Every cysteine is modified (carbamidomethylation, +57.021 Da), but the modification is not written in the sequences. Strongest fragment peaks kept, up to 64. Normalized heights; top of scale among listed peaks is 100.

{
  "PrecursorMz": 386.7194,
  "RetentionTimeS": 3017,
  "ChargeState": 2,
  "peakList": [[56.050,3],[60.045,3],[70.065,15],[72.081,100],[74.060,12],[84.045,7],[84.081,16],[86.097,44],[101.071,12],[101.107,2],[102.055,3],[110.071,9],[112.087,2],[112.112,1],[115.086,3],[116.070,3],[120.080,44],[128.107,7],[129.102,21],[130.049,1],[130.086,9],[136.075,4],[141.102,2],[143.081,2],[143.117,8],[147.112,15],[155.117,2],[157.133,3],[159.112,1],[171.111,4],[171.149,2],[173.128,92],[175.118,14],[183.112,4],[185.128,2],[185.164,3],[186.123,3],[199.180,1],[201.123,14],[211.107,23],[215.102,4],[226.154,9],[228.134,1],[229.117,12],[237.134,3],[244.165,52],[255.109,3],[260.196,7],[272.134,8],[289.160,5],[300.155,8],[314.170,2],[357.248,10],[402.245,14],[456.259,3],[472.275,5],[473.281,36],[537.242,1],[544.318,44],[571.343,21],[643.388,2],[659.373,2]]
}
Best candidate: [+42.0106]-SVAAINR - near certain
Modified residues: acetylation on the N-terminus; Mass error: +0.4 ppm; Explained intensity: 47%; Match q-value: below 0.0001; Order not fixed by the main ion series: none
Peaks accounted for:
y1 175.118
y2 289.160
y3 402.245
y4 473.281
y5 544.318
y6 643.388
b1 130.049
b2 229.117
b3 300.155
y2-NH3 272.134
y4-NH3 456.259
b2-H2O 211.107
a1 102.055
a2 201.123
AA-CO internal 115.086
AA internal 143.081
VA-CO internal 143.117
AI-CO internal 157.133
VA internal 171.111
AI internal 185.128
IN internal 228.134
immonium S 60.045
immonium V 72.081
immonium L/I 86.097
immonium R-NH3 112.087

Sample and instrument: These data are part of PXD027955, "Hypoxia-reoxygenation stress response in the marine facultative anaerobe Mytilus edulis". Source organism: Mytilus edulis. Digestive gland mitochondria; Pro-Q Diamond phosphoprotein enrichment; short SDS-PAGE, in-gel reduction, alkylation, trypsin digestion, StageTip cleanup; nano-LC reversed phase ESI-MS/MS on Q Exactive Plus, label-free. The sample: material: digestive gland mitochondria; extract: phosphoprotein enrichment; treatment: normoxic control. Cleaved with trypsin.